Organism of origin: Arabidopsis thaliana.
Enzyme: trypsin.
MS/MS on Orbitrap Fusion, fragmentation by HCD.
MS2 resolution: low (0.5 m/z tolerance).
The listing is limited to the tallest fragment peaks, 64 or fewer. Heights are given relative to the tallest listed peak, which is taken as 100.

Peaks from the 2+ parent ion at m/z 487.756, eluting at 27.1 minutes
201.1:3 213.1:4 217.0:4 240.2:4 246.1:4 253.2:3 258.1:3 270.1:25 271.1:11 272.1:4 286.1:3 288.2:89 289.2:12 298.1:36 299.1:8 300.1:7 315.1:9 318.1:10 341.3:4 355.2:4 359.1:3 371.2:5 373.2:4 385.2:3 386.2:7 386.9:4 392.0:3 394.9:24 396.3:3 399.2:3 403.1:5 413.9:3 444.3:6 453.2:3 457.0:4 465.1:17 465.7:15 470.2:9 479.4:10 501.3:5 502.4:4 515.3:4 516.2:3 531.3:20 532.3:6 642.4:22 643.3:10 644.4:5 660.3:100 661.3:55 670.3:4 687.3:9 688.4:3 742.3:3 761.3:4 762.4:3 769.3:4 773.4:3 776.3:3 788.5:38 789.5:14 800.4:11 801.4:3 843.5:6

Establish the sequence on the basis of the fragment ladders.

With m/z 487.756 and charge 2+, the precursor has a neutral mass of 973.497 Da.

y series read C-terminus first; origin at water plus a proton (19.018):
y2 288.2: +269.2 = a gap that may be L/I + R (this step gives no order)
y3 403.1: +114.9 = D
y4 531.3: +128.2 = K/Q
y5 660.3: +129.0 = E
y6 788.5: +128.2 = K/Q
How far from the last y ion to MH+? 186.0 = W

b series | from N-terminus | start H+ (1.007):
b2 315.1: +314.1 = a gap that may be K/Q + W (this step gives no order)
b3 444.3: +129.2 = E
b5 687.3: +243.0 = a gap that may be D + K/Q, or E + N, or G + W, or R + S (this step gives no order)
b6 800.4: +113.1 = L/I
Taking water and the last b ion from MH+ leaves 156.1 = R

The matched sequence, WKEQDLR, has a theoretical mass of 973.498 Da. The steps do not tell L from I or K from Q, so the letters chosen there are not shown by the ladders.

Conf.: 0.99
Peak labels: 270.1 [y2-H2O], 288.2 [y2], 298.1 [b2-NH3], 315.1 [b2], 385.2 [y3-H2O], 394.9 [y6 2+], 403.1 [y3], 444.3 [b3], 531.3 [y4], 532.3 [y4 isotope], 642.4 [y5-H2O], 660.3 [y5], 661.3 [y5 isotope], 670.3 [b5-NH3], 687.3 [b5], 688.4 [b5 isotope], 788.5 [y6], 789.5 [y6 isotope], 800.4 [b6], 801.4 [b6 isotope]